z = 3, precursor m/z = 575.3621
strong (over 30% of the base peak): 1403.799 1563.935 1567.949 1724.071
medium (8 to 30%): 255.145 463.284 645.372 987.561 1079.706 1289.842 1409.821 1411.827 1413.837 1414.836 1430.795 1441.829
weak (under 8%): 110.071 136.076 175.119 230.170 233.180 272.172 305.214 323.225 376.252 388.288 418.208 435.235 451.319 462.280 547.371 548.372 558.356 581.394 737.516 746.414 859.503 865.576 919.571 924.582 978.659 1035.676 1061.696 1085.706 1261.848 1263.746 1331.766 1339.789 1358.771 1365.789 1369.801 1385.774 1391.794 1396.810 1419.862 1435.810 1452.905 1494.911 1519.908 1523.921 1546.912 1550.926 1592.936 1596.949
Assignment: [+304.2071]-K[+304.2071]QLTPLYPR 99%
Mods: a TMTpro tag on the N-terminus and a TMTpro tag on K1
Formula: C68[13C]14H136N16[15N]4O19
Monoisotopic mass: 1723.0642 Da
Precursor mass error: +0.2 ppm
Explained intensity: 28%
Source protein: Serine--tRNA ligase, mitochondrial (Sars2, D3ZM09)
Residues: 147-155
Annotation:
mz,ion
175.12,y1
272.17,y2
435.24,y3
645.37,y5
746.41,y6
859.50,y7
987.56,y8
737.52,b1
865.58,b2
978.66,b3
1079.71,b4
1289.84,b6
1452.91,b7
255.15,y2-NH3
418.21,y3-NH3
1061.70,b4-H2O
1261.85,a6
1724.07,p
136.08,imm. Y
305.21,tag ion

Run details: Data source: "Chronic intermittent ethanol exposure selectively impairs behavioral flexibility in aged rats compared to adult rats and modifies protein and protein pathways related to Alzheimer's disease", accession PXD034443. Sample from Rattus norvegicus. The sample: material: hippocampus; time: young adult (8 weeks old at start); tmt mix: ethanol gavage and water gavage rats; fraction: 21. Protein digestion was performed with trypsin. What were the spectra measured on? Q Exactive HF.